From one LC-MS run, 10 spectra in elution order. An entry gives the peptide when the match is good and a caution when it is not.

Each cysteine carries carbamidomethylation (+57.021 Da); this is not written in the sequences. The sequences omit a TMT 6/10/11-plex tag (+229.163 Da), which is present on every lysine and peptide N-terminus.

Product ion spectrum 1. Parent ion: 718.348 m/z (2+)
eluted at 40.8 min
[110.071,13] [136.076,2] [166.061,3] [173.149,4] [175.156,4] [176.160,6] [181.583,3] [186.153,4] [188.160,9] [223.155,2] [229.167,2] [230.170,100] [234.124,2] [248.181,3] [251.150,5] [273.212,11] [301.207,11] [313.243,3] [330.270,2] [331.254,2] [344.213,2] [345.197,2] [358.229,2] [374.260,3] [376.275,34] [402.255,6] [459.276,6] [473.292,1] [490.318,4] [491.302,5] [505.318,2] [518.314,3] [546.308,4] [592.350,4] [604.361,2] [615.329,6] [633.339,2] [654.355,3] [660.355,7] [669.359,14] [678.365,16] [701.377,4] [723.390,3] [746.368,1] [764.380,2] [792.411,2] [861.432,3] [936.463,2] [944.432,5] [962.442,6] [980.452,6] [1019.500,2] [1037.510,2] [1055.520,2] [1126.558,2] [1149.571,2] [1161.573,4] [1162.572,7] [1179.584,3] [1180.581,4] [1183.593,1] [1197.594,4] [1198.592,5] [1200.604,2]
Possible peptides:
- ATGSS[Phospho]MTDK | highly likely, 85%
- ATGSSMT[Phospho]DK | less likely, 10%
Positional isomers that this scan does not fully resolve.
Elemental formula: C50[13C]8H101N12[15N]2O23PS
Monoisotopic mass: 1434.6831 Da
Matched intensity: 57%
Backbone bonds with an ion: 8 of 8
Matched peaks, taking the likeliest candidate: {"tag ion": 230.170, "a1": 273.212, "b1": 301.207, "a2": 374.260, "y1": 376.275, "b2": 402.255, "b3": 459.276, "y2-H2O": 473.292, "y2": 491.302, "a4": 518.314, "b4": 546.308, "y3": 592.350, "b5-H3PO4": 615.329, "precursor-H3PO4²⁺": 669.359, "y4": 723.390, "b6-H3PO4": 746.368, "y5-H3PO4": 792.411, "y7-H3PO4": 936.463, "b8-H3PO4": 962.442, "y8-H3PO4": 1037.510}

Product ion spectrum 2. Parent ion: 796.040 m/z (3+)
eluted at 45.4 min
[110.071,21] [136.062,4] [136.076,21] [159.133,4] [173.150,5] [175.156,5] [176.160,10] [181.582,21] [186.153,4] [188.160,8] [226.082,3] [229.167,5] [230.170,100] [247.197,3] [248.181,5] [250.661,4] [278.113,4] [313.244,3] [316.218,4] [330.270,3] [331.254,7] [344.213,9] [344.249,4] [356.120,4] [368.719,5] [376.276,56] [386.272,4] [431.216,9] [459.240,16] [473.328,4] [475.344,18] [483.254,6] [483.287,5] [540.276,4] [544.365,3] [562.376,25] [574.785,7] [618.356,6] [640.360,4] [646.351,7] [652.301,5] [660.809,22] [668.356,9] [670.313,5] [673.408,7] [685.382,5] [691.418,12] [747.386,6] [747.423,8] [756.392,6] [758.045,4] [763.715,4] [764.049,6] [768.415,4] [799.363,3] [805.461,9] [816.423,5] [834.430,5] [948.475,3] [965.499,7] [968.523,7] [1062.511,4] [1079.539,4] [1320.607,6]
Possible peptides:
- RNYTSNNS[Phospho]GDYNESVK | almost certain, 99%
Elemental formula: C91[13C]8H155N26[15N]2O38P
Monoisotopic mass: 2385.1004 Da
Matched intensity: 59%
Backbone bonds with an ion: 10 of 15
Matched peaks: {"Imm-Y": 136.076, "tag ion": 230.170, "b2²⁺": 250.661, "int. NY": 278.113, "y1": 376.276, "b1": 386.272, "y2": 475.344, "b6²⁺": 483.254, "b2-NH3": 483.287, "b7²⁺": 540.276, "y3-H2O": 544.365, "y3": 562.376, "b8-H3PO4²⁺": 574.785, "b3-NH3": 646.351, "b10-H3PO4²⁺": 660.809, "y4-H2O": 673.408, "y4": 691.418, "b12-H3PO4²⁺": 799.363, "y5": 805.461, "b5-NH3": 834.430, "b6-NH3": 948.475, "b6": 965.499, "y6": 968.523, "b7-NH3": 1062.511, "b7": 1079.539, "b10-H3PO4": 1320.607}

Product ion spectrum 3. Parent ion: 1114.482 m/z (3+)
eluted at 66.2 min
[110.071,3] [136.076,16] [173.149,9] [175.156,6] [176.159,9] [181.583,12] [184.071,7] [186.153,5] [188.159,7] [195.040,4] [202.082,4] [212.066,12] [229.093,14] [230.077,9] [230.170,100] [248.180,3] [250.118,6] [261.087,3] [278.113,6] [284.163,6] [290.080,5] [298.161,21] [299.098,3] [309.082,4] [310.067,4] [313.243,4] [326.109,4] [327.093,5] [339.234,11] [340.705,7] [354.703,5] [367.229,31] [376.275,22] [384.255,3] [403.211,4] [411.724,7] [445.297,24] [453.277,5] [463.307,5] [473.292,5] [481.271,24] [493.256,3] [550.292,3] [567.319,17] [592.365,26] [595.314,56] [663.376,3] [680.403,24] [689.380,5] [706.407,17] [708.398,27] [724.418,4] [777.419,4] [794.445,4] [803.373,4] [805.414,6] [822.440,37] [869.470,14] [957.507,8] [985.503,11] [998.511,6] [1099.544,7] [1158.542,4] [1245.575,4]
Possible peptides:
- HNNINYNNNDDNVNNSCEYNFS[Phospho]K | almost certain, 99%
Elemental formula: C130[13C]8H204N39[15N]2O52PS
Monoisotopic mass: 3340.4246 Da
Matched intensity: 81%
Backbone bonds with an ion: 8 of 22
Matched peaks: {"Imm-H": 110.071, "Imm-Y": 136.076, "int. NS-H2O": 184.071, "int. NS": 202.082, "int. NN": 229.093, "int. ND": 230.077, "tag ion": 230.170, "int. NY-CO": 250.118, "int. NY": 278.113, "int. CE": 290.080, "b3²⁺": 298.161, "a1": 339.234, "b4²⁺": 354.703, "b1": 367.229, "y1": 376.275, "b5-NH3²⁺": 403.211, "b5²⁺": 411.724, "y2-H3PO4": 445.297, "a2": 453.277, "b2": 481.271, "b6²⁺": 493.256, "a3": 567.319, "y3-H3PO4": 592.365, "b3": 595.314, "a4": 680.403, "y4-H3PO4": 706.407, "b4": 708.398, "a5": 794.445, "b5-NH3": 805.414, "b5": 822.440, "y5-H3PO4": 869.470, "a6": 957.507, "b6": 985.503, "y6-H3PO4": 998.511, "b7": 1099.544, "y7-H3PO4": 1158.542, "y8-H3PO4": 1245.575}

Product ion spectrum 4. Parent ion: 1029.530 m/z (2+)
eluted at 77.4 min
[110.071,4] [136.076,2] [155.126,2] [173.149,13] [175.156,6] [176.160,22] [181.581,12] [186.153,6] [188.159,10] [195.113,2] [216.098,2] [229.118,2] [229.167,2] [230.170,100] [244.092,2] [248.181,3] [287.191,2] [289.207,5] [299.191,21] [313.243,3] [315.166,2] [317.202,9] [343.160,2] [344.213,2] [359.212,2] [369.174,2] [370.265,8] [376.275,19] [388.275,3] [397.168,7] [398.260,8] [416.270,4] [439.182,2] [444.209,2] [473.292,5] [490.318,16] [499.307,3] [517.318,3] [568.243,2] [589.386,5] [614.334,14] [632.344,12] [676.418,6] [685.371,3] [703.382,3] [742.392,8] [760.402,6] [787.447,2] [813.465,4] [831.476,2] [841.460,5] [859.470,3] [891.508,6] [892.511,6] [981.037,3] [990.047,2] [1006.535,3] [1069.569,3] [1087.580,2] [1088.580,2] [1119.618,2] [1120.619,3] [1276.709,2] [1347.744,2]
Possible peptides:
- SVT[Phospho]DAGVIDSQSVNK | about even, 40%
- S[Phospho]VTDAGVIDSQSVNK | less likely, 30%
- SVTDAGVIDS[Phospho]QSVNK | less likely, 30%
Positional isomers that this scan does not fully resolve.
Matched peaks, taking the likeliest candidate: {"tag ion": 230.170, "int. DAG": 244.092, "a1": 289.207, "int. QSV": 315.166, "b1": 317.202, "int. DAGV": 343.160, "y1": 376.275, "a2": 388.275, "b2-H2O": 398.260, "b2": 416.270, "int. IDSQ": 444.209, "y2-NH3": 473.292, "y2": 490.318, "b3-H3PO4": 499.307, "y3": 589.386, "b4-H3PO4": 614.334, "y4": 676.418, "b5-H3PO4": 685.371, "b6-H3PO4": 742.392, "y5-NH3": 787.447, "b7-H3PO4": 841.460, "y6": 891.508, "y6+i": 892.511, "y7": 1006.535, "b9-H3PO4": 1069.569, "y8": 1119.618, "y8+i": 1120.619}

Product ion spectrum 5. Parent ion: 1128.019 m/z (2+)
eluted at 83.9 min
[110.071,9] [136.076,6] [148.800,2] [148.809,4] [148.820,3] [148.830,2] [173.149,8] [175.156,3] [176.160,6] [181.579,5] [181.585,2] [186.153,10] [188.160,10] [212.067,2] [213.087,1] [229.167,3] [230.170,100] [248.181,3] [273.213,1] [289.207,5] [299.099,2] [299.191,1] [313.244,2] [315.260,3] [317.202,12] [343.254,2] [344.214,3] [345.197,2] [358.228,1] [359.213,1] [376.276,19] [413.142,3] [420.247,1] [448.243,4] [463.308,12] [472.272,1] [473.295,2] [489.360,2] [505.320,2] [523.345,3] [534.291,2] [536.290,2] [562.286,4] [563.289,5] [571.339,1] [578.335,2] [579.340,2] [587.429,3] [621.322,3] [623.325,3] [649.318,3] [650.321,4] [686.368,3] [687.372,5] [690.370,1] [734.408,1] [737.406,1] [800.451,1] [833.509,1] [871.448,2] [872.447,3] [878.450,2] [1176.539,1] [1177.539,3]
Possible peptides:
- SMNSLNS[Phospho]NDIYEDSK | about even, 50%
- SMNSLNSNDIY[Phospho]EDSK | about even, 45%
Positional isomers that this scan does not fully resolve.
Matched peaks, taking the likeliest candidate: {"Imm-Y": 136.076, "tag ion": 230.170, "a1": 289.207, "b1": 317.202, "y1": 376.276, "a2": 420.247, "b2": 448.243, "y2": 463.308, "a3": 534.291, "b3": 562.286, "y3": 578.335, "a4": 621.322, "b4": 649.318}

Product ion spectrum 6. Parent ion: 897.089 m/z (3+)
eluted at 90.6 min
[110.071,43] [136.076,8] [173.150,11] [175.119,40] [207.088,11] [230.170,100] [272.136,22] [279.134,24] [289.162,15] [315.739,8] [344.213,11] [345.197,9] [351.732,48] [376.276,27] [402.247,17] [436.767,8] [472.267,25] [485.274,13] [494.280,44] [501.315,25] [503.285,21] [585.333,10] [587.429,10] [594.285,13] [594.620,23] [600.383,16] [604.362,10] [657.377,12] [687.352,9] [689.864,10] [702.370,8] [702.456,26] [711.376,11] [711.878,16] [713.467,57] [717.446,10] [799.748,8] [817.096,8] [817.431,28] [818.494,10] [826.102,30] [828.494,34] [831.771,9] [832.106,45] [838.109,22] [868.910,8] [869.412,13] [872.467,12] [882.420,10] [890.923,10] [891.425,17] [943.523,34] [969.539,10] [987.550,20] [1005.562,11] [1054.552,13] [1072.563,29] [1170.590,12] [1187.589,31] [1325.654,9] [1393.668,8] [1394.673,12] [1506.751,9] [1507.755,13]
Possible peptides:
- KDTS[Phospho]DIS[Phospho]HDEDDLVVINR | more likely than not, 70%
- KDT[Phospho]SDIS[Phospho]HDEDDLVVINR | less likely, 25%
Positional isomers that this scan does not fully resolve.
Matched peaks, taking the likeliest candidate: {"Imm-H": 110.071, "y1": 175.119, "tag ion": 230.170, "y2-NH3": 272.136, "y2": 289.162, "b2²⁺": 351.732, "y3": 402.247, "b4-H3PO4²⁺": 436.767, "y8²⁺": 472.267, "b5-H3PO4²⁺": 494.280, "y4": 501.315, "b1": 587.429, "y5": 600.383, "b2": 702.456, "y6": 713.467, "y7": 828.494, "y8": 943.523, "b5-H3PO4": 987.550, "y9-H2O": 1054.552, "y9": 1072.563, "y10": 1187.589, "y12-H3PO4": 1393.668, "y12-H3PO4+i": 1394.673, "y13-H3PO4": 1506.751, "y13-H3PO4+i": 1507.755}

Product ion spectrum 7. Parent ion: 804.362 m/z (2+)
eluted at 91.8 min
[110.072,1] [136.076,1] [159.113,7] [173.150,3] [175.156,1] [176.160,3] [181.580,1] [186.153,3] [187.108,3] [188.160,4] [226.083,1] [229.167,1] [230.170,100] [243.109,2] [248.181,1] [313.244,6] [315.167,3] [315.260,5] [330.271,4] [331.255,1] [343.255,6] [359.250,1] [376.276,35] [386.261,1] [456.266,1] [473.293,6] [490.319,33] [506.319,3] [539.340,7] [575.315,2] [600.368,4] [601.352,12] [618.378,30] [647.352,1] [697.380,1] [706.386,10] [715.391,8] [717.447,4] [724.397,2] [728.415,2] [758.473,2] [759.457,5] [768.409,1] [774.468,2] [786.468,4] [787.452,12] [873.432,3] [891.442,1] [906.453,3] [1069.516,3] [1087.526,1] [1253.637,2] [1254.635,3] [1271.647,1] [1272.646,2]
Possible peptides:
- IYS[Phospho]S[Phospho]NDYK | highly likely, 90%
Elemental formula: C60[13C]8H106N12[15N]2O26P2
Monoisotopic mass: 1606.7087 Da
Matched intensity: 44%
Backbone bonds with an ion: 5 of 7
Matched peaks: {"Imm-Y": 136.076, "tag ion": 230.170, "a1": 315.260, "b1": 343.255, "y1-NH3": 359.250, "y1": 376.276, "b2": 506.319, "y2": 539.340, "y4": 768.409}

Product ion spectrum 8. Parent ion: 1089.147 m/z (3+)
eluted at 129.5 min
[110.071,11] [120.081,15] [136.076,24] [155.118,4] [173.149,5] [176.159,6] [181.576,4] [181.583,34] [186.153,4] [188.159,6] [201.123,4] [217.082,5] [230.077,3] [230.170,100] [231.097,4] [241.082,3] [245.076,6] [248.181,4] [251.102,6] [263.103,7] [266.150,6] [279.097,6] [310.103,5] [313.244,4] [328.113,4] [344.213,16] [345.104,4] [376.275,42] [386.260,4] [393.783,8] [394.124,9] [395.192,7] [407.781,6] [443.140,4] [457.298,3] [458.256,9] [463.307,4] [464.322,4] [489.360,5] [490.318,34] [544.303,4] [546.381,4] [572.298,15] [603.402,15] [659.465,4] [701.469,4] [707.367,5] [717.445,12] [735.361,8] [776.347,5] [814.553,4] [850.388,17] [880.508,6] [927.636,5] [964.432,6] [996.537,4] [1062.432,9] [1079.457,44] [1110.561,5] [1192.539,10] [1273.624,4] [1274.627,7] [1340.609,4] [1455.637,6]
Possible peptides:
- NNNYDNDIFDEES[Phospho]IYDDYNINK | highly likely, 95%
Elemental formula: C133[13C]8H204N31[15N]2O54P
Monoisotopic mass: 3264.4178 Da
Matched intensity: 69%
Backbone bonds with an ion: 15 of 21
Matched peaks: {"Imm-F": 120.081, "Imm-Y": 136.076, "int. DE-CO": 217.082, "int. DN": 230.077, "tag ion": 230.170, "int. DE": 245.076, "int. YD-CO": 251.102, "int. FD": 263.103, "int. YD": 279.097, "b1": 344.213, "int. DND": 345.104, "y1": 376.275, "int. YDD": 394.124, "b2": 458.256, "y2": 490.318, "a3": 544.303, "b3": 572.298, "y3": 603.402, "a4": 707.367, "y4": 717.445, "b4": 735.361, "b5": 850.388, "y5": 880.508, "b6": 964.432, "b7-NH3": 1062.432, "b7": 1079.457, "y7": 1110.561, "b8": 1192.539, "y8": 1273.624}

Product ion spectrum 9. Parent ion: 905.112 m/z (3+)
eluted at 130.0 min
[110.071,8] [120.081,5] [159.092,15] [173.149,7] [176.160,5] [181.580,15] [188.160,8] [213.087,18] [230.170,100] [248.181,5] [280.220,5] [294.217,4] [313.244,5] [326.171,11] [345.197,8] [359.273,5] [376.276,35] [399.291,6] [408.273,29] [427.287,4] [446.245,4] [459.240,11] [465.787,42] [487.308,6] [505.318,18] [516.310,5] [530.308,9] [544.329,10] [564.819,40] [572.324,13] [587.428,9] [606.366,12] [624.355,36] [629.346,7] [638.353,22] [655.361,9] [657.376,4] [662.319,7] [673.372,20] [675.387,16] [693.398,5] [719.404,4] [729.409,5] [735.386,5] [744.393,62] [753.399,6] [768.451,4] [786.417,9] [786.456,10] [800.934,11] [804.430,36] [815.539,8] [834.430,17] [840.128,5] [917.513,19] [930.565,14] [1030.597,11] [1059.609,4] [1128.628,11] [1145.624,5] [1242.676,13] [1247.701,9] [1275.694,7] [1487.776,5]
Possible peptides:
- KIDDES[Phospho]FPDLLES[Phospho]TEK | almost certain, 98%
Elemental formula: C105[13C]12H190N21[15N]3O44P2
Monoisotopic mass: 2712.3157 Da
Matched intensity: 67%
Backbone bonds with an ion: 7 of 15
Matched peaks: {"Imm-F": 120.081, "int. PD": 213.087, "tag ion": 230.170, "b1²⁺": 294.217, "int. PDL": 326.171, "y1": 376.276, "b3²⁺": 408.273, "b4²⁺": 465.787, "y2-H2O": 487.308, "y2": 505.318, "b5²⁺": 530.308, "b6-H3PO4²⁺": 564.819, "b1": 587.428, "y3": 606.366, "b7-H3PO4²⁺": 638.353, "y9-NH3²⁺": 662.319, "y4-H3PO4": 675.387, "b9-H3PO4²⁺": 744.393, "b10-H3PO4²⁺": 800.934, "y5-H3PO4": 804.430, "b3": 815.539, "y6-H3PO4": 917.513, "b4": 930.565, "y7-H3PO4": 1030.597, "b5": 1059.609, "b6-H3PO4": 1128.628, "y8-H3PO4": 1145.624, "y9-H3PO4": 1242.676, "b7-H3PO4": 1275.694, "b9-H3PO4": 1487.776}

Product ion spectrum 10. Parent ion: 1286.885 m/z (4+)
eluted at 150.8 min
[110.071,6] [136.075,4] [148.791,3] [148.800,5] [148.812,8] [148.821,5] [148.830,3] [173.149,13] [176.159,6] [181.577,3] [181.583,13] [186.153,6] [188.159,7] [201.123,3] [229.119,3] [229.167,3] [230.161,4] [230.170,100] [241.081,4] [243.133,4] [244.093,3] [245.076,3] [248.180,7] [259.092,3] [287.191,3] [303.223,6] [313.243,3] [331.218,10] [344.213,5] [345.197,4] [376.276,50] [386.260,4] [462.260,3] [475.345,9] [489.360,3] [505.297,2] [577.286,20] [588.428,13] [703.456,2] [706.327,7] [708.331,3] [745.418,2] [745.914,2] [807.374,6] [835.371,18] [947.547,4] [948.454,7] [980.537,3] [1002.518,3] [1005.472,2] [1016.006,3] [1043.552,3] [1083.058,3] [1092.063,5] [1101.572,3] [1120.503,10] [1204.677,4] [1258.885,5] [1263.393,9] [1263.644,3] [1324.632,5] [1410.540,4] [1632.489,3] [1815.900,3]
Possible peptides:
- TMDEEIGDQGS[Phospho]VAEKVEEEELVTEEVIEREGSINEDIVK | about even, 60%
- TMDEEIGDQGSVAEKVEEEELVTEEVIEREGS[Phospho]INEDIVK | less likely, 20%
- TMDEEIGDQGSVAEKVEEEELVT[Phospho]EEVIEREGSINEDIVK | less likely, 10%
Positional isomers that this scan does not fully resolve.
Matched peaks, taking the likeliest candidate: {"tag ion": 230.170, "a1": 303.223, "b1": 331.218, "y1": 376.276, "b2": 462.260, "y2": 475.345, "b3": 577.286, "y3": 588.428, "y4": 703.456, "b4": 706.327, "a5": 807.374, "b5": 835.371, "b6": 948.454, "b7": 1005.472, "b15-H3PO4²⁺": 1016.006, "b8": 1120.503}

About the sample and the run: This one is from Plasmodium falciparum 3D7. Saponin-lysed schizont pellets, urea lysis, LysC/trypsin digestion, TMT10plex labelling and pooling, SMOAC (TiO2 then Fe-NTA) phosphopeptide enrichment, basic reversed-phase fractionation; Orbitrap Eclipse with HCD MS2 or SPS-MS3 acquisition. Experimental condition: strain: 3D7 DiCre PP7-HA:loxP; material: schizonts (saponin-lysed parasite pellet); medium: RPMI 1640 with Albumax II in human erythrocytes; extract: SMOAC phosphopeptide enrichment, basic reversed-phase fractionation; tmt channels: vehicle (DMSO) vs rapamycin-induced PP7 disruption, 5 each; fraction: fraction 4. Proteins were cut into peptides with trypsin. The spectra come from Orbitrap Eclipse, and fragmentation was by HCD.